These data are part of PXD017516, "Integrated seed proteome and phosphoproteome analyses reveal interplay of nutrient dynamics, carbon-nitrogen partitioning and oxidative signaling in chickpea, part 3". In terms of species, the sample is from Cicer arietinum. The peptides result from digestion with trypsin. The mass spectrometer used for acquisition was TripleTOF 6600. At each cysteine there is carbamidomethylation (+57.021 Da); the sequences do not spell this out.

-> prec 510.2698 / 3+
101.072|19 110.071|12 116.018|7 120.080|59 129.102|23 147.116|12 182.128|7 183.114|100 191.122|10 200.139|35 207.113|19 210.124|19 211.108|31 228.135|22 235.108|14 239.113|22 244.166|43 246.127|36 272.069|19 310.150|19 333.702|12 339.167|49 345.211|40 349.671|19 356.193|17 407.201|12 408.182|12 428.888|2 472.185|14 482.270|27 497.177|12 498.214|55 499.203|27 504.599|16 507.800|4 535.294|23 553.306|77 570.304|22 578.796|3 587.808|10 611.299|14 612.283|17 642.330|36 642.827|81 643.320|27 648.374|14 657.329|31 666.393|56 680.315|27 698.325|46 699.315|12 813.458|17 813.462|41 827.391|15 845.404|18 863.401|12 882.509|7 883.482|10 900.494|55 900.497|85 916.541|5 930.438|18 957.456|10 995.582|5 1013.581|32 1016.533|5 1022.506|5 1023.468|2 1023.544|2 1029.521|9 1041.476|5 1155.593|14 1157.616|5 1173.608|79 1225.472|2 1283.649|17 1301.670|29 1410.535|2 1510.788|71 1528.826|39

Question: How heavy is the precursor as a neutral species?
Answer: With 1.00728 as the proton mass, (m/z − 1.00728) × 3 = 1527.788 Da.

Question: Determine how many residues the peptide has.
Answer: 13 amino acid residues.

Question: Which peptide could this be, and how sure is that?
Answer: QVQCISFIAHTPK
P(correct): 99%

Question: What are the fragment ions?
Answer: 101.07 is a(1) | 110.07 is immonium H | 120.08 is immonium F | 129.10 is y(1)-H2O | 147.12 is y(1) | 200.14 is a(2) | 207.11 is SF-CO internal | 210.12 is b(2)-H2O | 211.11 is b(2)-NH3 | 228.14 is b(2) | 235.11 is SF internal | 239.11 is HT internal | 244.17 is y(2) | 310.15 is AHT internal | 333.70 is y(6)++ | 339.17 is b(3)-NH3 | 345.21 is y(3) | 356.19 is b(3) | 407.20 is AHTP internal | 482.27 is y(4) | 498.21 is b(4)-H2O | 499.20 is b(4)-NH3 | 504.60 is p-NH3+++ | 535.29 is y(5)-H2O | 553.31 is y(5) | 578.80 is y(10)-NH3++ | 611.30 is b(5)-H2O | 612.28 is b(5)-NH3 | 642.33 is y(11)-H2O++ | 642.83 is y(11)-NH3++ | 643.32 is b(11)++ | 648.37 is y(6)-H2O | 666.39 is y(6) | 698.33 is b(6)-H2O | 699.32 is b(6)-NH3 | 813.46 is y(7) | 845.40 is b(7)-H2O | 863.40 is b(7) | 883.48 is y(8)-NH3 | 900.49 is y(8) | 995.58 is y(9)-H2O | 1013.58 is y(9) | 1029.52 is b(9)-H2O | 1155.59 is y(10)-H2O | 1173.61 is y(10) | 1283.65 is y(11)-H2O | 1301.67 is y(11)

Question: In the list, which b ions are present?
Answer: b2, b3, b7 and b11.

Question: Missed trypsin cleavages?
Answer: Zero.

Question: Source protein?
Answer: Ribulose bisphosphate carboxylase small subunit, chloroplastic (LOC105851539, A0A1S3DX02), residues 167 to 179; it is shared, with other genes numbering 1.

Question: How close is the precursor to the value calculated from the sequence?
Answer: Against the calculated m/z of 510.2695, the error is +0.5 ppm.